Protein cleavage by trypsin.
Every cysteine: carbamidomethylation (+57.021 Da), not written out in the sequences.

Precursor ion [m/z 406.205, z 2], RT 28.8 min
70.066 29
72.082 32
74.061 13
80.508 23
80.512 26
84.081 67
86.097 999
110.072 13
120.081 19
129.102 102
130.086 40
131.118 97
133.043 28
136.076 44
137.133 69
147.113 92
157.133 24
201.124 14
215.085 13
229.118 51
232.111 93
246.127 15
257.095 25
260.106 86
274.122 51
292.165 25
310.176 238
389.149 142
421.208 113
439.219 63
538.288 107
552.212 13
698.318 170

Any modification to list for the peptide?
No reportable modification.

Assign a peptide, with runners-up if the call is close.
MAADYIK
Estimated probability: 0.90
Close rivals: none found

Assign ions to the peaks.
84.08: immonium K-NH3
86.10: immonium L/I
129.10: y1-H2O
130.09: y1-NH3
136.08: immonium Y
147.11: y1
246.13: a3
274.12: b3
389.15: b4
538.29: y4
552.21: b5

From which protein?
Purine nucleoside phosphorylase (A0A5K4EWZ0), residues 47 to 53; the same sequence is also encoded elsewhere (other genes: 5).